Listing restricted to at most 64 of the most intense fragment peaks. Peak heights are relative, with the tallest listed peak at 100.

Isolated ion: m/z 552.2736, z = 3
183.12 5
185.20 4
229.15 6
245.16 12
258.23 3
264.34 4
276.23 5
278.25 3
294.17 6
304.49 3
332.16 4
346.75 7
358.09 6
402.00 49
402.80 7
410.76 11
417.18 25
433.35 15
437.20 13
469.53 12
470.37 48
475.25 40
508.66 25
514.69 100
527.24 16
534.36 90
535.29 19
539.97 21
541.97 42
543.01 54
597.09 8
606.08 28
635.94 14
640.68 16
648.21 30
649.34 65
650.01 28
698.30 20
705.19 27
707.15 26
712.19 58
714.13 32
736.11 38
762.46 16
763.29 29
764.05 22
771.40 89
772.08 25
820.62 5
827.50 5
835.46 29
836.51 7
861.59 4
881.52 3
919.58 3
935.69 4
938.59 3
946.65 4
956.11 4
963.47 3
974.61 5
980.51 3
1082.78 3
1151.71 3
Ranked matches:
1. (ac)-ADESKFDQFKGNVK (near certain)
PTMs: acetylation on the N-terminus | Chemical formula: C73H111N19O25 | Share of listed intensity explained: 42% | Bond coverage: 10 of 13 | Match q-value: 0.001 | Protein's organism: Staphylococcus aureus | Neutral mass: 1653.799 Da | Order not shown by the fragments: F9-K10, N12-K14
Peak assignments: y4 (417.18) | y6++ (346.75) | y7 (820.62) | y7++ (410.76) | y8 (935.69) | y9++ (541.97) | y10++ (606.08) | y11++ (649.34) | y11+++ (433.35) | y12++ (714.13) | y13++ (771.40) | y13+++ (514.69) | b3 (358.09) | b7 (835.46) | b8 (963.47) | b11++ (648.21) | y5-H2O (527.24) | y13-H2O++ (762.46) | b12++ or y12-H2O++ (705.19) | b7 iso1 (836.51)

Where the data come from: Sample: Staphylococcus aureus subsp. aureus str. Newman. Sample details: strain: Newman; material: cells; medium: chemically defined medium without methionine; treatment: methionine addition after methionine deprivation; dose: 10 mM methionine. Peptides were generated by digestion with trypsin. Fragments were measured at unit resolution, so match them within 0.5 m/z.